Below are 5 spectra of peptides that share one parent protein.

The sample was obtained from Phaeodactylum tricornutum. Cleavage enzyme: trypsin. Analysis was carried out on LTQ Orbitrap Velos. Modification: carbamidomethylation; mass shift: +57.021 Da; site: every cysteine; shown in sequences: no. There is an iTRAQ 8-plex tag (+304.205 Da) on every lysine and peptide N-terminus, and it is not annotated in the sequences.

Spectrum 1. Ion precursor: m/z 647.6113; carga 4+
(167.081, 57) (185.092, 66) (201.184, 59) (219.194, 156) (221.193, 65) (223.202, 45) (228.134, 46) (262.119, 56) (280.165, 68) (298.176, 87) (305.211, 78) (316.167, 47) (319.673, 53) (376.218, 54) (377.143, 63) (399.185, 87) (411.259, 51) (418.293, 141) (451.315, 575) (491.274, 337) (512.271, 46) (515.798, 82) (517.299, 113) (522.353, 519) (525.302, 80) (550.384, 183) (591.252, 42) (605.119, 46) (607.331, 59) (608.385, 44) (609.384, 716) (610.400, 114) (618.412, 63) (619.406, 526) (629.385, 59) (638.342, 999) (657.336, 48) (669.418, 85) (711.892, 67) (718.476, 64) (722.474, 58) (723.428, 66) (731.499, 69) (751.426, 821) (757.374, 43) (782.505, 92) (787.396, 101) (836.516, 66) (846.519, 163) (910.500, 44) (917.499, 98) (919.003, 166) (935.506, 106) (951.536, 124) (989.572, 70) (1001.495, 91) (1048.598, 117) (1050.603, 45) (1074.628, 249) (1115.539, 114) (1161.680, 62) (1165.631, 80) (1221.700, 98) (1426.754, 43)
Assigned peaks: {"451.315": "y1", "522.353": "y2", "609.384": "y3", "722.474": "y4", "836.516": "y5", "951.536": "y6", "1050.603": "y7", "1165.631": "y8", "1426.754": "y10", "919.003": "y14 2+", "491.274": "b2", "638.342": "b3", "751.426": "b4", "935.506": "b6", "1048.598": "b7", "1161.680": "b8", "517.299": "y7-NH3 2+", "917.499": "b6-H2O", "723.428": "a4", "167.081": "int PS-H2O", "185.092": "int PS", "228.134": "int LN", "262.119": "int NF", "280.165": "int IPS-H2O", "298.176": "int IPS", "377.143": "int NFD", "411.259": "int IPSI", "525.302": "int PSILN", "305.211": "cleaved tag"}
Candidate: ADFIPSILNFDVDNLSAK
Confidence: 99%

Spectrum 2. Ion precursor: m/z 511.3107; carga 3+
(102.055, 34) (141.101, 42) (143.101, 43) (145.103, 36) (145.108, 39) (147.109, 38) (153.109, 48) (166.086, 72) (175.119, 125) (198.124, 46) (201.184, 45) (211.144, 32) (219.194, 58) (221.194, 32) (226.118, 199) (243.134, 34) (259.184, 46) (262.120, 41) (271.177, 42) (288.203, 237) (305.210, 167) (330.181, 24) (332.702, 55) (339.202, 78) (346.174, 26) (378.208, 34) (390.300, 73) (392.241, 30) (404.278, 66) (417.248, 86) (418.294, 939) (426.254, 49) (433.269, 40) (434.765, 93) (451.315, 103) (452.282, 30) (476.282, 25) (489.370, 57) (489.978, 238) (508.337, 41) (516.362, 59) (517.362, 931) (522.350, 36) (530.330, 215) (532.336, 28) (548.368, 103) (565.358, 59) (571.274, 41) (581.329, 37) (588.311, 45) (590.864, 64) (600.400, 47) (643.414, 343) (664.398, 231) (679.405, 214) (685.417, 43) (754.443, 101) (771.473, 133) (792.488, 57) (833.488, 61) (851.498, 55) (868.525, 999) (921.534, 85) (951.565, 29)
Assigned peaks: {"175.119": "y1", "288.203": "y2", "417.248": "y3", "530.330": "y4", "643.414": "y5", "771.473": "y6", "868.525": "y7", "434.765": "y7 2+", "418.294": "b1", "517.362": "b2", "664.398": "b3", "271.177": "y2-NH3", "754.443": "y6-NH3", "851.498": "y7-NH3", "426.254": "y7-NH3 2+", "951.565": "y8-CH4SO", "600.400": "b3-CH4SO", "390.300": "a1", "489.370": "a2", "489.978": "precursor-CH4SO 3+", "198.124": "int PQ-CO", "226.118": "int PQ", "243.134": "int LE", "339.202": "int PQL", "581.329": "int PQLLE", "102.055": "imm(E)", "305.210": "cleaved tag"}
Candidate: LVM[Oxidation]PQLLEIR
Confidence: 99%

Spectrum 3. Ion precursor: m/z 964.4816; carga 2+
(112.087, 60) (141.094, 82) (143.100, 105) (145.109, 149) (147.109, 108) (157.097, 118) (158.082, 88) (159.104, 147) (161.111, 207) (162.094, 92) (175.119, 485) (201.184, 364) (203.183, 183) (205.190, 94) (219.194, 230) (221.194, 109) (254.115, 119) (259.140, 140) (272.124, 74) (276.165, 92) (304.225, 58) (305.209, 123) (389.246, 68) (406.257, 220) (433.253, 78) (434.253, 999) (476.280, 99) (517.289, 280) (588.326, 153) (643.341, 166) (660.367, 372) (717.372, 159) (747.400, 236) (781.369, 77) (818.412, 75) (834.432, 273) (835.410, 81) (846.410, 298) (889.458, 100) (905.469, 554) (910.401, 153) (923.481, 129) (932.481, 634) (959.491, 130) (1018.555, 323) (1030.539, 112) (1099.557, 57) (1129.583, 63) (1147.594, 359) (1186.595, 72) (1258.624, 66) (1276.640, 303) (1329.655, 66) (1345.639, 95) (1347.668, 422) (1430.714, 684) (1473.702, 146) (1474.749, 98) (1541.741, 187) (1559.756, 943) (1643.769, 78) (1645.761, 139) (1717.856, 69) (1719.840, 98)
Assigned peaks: {"175.119": "y1", "276.165": "y2", "389.246": "y3", "476.280": "y4", "660.367": "y6", "747.400": "y7", "834.432": "y8", "905.469": "y9", "1018.555": "y10", "1147.594": "y11", "1276.640": "y12", "1347.668": "y13", "434.253": "b1", "781.369": "b4", "910.401": "b5", "259.140": "y2-NH3", "643.341": "y6-NH3", "1129.583": "y11-H2O", "1258.624": "y12-H2O", "1329.655": "y13-H2O", "1430.714": "y14-CH4SO", "517.289": "b2-CH4SO", "588.326": "b3-CH4SO", "717.372": "b4-CH4SO", "846.410": "b5-CH4SO", "959.491": "b6-CH4SO", "1030.539": "b7-CH4SO", "406.257": "a1", "932.481": "precursor-CH4SO 2+", "254.115": "int SSP-H2O", "272.124": "int SSP", "112.087": "imm(R-NH3)"}
Candidate: EM[Oxidation]AEEIASSPSSITR
Confidence: 99%

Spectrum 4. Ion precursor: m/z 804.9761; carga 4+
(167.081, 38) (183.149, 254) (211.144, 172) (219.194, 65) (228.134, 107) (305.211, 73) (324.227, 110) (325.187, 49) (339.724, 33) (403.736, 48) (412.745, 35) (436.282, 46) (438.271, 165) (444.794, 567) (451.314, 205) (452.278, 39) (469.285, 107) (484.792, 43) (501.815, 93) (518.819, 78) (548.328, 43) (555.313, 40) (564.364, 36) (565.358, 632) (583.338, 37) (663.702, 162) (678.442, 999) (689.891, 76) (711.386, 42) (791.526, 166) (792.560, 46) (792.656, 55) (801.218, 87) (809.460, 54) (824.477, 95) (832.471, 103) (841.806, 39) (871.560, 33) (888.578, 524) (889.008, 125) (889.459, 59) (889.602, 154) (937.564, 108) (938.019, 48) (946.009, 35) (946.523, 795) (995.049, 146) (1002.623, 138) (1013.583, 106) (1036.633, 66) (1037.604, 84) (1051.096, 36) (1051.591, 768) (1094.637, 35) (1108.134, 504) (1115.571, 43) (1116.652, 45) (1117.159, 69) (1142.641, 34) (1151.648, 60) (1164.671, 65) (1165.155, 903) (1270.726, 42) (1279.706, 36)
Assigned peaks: {"451.314": "y1", "565.358": "y2", "678.442": "y3", "339.724": "y3 2+", "791.526": "y4", "888.578": "y5", "444.794": "y5 2+", "1002.623": "y6", "501.815": "y6 2+", "452.278": "b1", "824.477": "b5", "937.564": "b6", "1036.633": "b7", "1279.706": "b9", "832.471": "b12 2+", "889.008": "b13 2+", "946.523": "b14 2+", "995.049": "b15 2+", "1051.591": "b16 2+", "1108.134": "b17 2+", "1165.155": "b18 2+", "548.328": "y2-NH3", "871.560": "y5-NH3", "436.282": "y5-NH3 2+", "938.019": "b14-NH3 2+", "183.149": "int PI-CO", "211.144": "int PI", "228.134": "int LN", "324.227": "int PIL", "325.187": "int LNP", "438.271": "int PILN", "305.211": "cleaved tag"}
Candidate: FGTTLLVENVERIDPILNPILNK
Confidence: 99%

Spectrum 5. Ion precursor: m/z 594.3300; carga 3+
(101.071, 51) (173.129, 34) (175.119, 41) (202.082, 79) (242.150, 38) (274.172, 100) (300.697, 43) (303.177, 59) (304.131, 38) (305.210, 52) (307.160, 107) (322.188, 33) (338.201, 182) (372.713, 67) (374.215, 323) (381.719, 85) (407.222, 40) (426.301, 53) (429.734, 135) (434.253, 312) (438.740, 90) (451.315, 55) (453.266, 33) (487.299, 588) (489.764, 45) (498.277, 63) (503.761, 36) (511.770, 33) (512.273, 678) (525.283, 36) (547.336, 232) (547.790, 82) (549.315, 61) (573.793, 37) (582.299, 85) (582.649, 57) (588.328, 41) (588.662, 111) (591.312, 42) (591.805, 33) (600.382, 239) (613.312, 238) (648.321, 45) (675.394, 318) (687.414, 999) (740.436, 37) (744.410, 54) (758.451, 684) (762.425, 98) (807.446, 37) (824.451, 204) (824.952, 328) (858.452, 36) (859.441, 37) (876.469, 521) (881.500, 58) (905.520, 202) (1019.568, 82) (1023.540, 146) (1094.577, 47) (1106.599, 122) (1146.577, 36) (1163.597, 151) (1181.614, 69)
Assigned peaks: {"175.119": "y1", "303.177": "y2", "374.215": "y3", "487.299": "y4", "600.382": "y5", "300.697": "y5 2+", "687.414": "y6", "758.451": "y7", "905.520": "y8", "453.266": "y8 2+", "1019.568": "y9", "1106.599": "y10", "434.253": "b1", "547.336": "b2", "675.394": "b3", "762.425": "b4", "876.469": "b5", "1023.540": "b6", "1094.577": "b7", "1181.614": "b8", "740.436": "y7-H2O", "744.410": "b4-H2O", "858.452": "b5-H2O", "859.441": "b5-NH3", "1163.597": "b8-H2O", "588.328": "precursor-H2O 3+", "588.662": "precursor-NH3 3+", "202.082": "int SN", "242.150": "int LQ", "101.071": "imm(Q)", "305.210": "cleaved tag"}
Candidate: ELQSNFASILAQR
Confidence: 99%

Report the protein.
Dynein heavy chain, cytoplasmic (DHC1, B7GDZ2).